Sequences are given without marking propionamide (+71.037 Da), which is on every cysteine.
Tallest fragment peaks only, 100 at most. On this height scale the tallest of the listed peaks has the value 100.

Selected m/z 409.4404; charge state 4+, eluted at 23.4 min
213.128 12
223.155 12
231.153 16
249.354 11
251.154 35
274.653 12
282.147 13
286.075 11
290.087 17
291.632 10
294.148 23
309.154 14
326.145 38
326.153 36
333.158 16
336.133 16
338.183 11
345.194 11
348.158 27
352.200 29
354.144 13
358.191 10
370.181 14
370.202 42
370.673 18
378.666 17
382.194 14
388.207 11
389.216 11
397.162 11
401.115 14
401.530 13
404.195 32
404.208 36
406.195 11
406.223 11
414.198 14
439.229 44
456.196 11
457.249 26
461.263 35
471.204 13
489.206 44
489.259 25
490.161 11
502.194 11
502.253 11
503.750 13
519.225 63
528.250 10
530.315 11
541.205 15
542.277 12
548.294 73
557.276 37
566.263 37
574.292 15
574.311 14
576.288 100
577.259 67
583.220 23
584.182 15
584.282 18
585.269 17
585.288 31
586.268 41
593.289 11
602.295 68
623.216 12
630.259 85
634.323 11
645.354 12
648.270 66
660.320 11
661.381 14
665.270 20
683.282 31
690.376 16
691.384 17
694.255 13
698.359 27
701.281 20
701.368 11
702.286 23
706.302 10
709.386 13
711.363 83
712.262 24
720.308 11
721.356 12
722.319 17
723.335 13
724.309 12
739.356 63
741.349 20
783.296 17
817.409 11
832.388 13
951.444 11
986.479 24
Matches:
1) YSTHLHLAEDCM[+15.9949]K (prob. 0.90)
Cleavages seen: 8 of 12
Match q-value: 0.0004
Precursor neutral mass: 1633.732 Da
Order taken from the database: Y1-H4, M12-K13
Fragment ions: {"602.295": "b(5)", "739.356": "b(6)", "519.225": "y(4)-CH4SO", "489.206": "b(4)", "404.195": "y(3)-CH4SO", "712.262": "y(5)", "294.148": "y(2)", "583.220": "y(4)", "584.282": "b(10)²⁺", "783.296": "y(6)", "370.181": "b(6)²⁺", "694.255": "y(5)-H2O", "471.204": "b(4)-H2O", "832.388": "y(7)-CH4SO", "721.356": "b(6)-H2O"}

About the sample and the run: The sample is from Homo sapiens. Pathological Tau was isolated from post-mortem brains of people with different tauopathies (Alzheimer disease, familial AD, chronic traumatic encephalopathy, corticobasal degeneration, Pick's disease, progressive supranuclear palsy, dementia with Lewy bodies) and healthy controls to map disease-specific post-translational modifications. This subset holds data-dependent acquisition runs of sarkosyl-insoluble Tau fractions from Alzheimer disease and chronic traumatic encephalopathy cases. Sample conditions: material: cerebral cortex; clinical group: chronic traumatic encephalopathy; extract: sarkosyl-insoluble fraction. The peptides result from digestion with trypsin. Which instrument? timsTOF Pro.